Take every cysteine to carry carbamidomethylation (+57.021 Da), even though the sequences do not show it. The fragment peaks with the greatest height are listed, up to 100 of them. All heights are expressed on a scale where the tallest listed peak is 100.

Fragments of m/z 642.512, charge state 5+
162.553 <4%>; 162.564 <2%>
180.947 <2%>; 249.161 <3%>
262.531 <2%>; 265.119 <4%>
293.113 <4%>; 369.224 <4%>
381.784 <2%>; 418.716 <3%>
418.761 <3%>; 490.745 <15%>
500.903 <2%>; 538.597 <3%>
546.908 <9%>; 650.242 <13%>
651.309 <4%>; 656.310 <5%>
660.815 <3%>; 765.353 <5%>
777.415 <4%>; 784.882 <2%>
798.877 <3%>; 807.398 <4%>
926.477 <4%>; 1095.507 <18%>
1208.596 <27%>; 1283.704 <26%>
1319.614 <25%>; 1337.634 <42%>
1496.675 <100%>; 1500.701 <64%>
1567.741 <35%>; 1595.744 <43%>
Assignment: TSHMDVLIHFEEGVLYEIDSKNESCKK (probable, 90%)
PTMs: only the fixed ones; Share of listed intensity explained: 75%; Bond coverage: 9 of 26
Explained peaks:
  1496.675 b13
  1500.701 y12
  1595.744 b14
  1337.634 y11
  1208.596 y10
  1319.614 y11-H2O
  1095.507 y9
  490.745 y8²⁺
  765.353 y6
  807.398 y13²⁺
  293.113 internal-YE
  265.119 internal-YE-CO
  651.309 y5
  798.877 y13-NH3²⁺
  538.597 y13³⁺
  660.815 y11-NH3²⁺
  500.903 y12³⁺

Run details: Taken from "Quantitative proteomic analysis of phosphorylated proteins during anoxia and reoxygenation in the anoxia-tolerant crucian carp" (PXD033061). The sample was obtained from Carassius carassius. Sample conditions: material: brain; extract: phosphopeptides (TiO2 enrichment). Digestion of the proteins employed trypsin. Spectra were acquired on Q Exactive.